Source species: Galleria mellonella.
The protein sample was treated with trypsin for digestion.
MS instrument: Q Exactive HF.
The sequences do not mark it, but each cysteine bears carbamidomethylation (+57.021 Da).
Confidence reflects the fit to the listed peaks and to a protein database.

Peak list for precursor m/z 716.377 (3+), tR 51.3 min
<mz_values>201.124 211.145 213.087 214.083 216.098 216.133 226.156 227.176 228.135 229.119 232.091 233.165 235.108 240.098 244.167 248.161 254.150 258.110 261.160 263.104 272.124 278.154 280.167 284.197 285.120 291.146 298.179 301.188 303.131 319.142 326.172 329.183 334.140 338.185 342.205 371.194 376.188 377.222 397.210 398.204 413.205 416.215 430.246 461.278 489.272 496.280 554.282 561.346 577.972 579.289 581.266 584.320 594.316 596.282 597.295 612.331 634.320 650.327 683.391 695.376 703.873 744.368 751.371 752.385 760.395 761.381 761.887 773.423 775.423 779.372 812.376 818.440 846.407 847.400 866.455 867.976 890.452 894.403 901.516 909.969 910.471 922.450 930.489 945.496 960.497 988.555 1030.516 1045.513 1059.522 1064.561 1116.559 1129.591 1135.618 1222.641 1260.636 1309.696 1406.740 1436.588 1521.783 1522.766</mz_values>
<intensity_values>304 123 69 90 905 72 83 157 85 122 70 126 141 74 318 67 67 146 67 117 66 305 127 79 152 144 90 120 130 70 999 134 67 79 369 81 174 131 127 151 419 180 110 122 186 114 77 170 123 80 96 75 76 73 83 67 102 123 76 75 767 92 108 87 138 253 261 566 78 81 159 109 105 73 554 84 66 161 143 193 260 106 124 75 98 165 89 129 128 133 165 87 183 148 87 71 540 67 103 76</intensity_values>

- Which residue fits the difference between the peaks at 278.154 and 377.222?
  Observed 99.068, residue mass 99.068, matched to valine (V).

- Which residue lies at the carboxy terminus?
  K = lysine.

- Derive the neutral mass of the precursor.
  In daltons, 2146.109, from (m/z − 1.00728) × 3.

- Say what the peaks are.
  216.098 [b3], 272.124 [PSS internal], 278.154 [y2], 280.167 [LSP-H2O internal], 284.197 [LAV internal], 298.179 [LSP internal], 301.188 [a4], 326.172 [PLD internal], 329.183 [b4], 377.222 [y3], 397.210 [PDLA internal], 398.204 [b5-H2O], 413.205 [SPLD internal], 416.215 [b5], 430.246 [y4-H2O], 496.280 [PDLAV internal], 561.346 [y5], 634.320 [PSSFSK internal], 703.873 [y13²⁺], 752.385 [y14-H2O²⁺], 761.381 [y14²⁺], 761.887 [y14²⁺ M+1], 773.423 [y7], 866.455 [y16²⁺], 901.516 [y8], 909.969 [y17²⁺], 910.471 [y17²⁺ M+1], 988.555 [y9], 1135.618 [y10], 1222.641 [y11], 1309.696 [y12], 1406.740 [y13]

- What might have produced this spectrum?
  1. SGALSPLDPSSFSKPDLAVMK: 99%

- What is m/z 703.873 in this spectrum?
  m/z 703.873 = y13²⁺; the last 13 residues (PSSFSKPDLAVMK), charge 2+.

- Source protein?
  Leukotriene A-4 hydrolase-like (LOC113521756, A0A6J1X1Z8), residues 26 to 46.

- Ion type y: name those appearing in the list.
  y2, y3, y5, y7, y8, y9, y10, y11, y12, y13, y14, y16 and y17.

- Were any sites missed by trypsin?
  Missed sites: 0.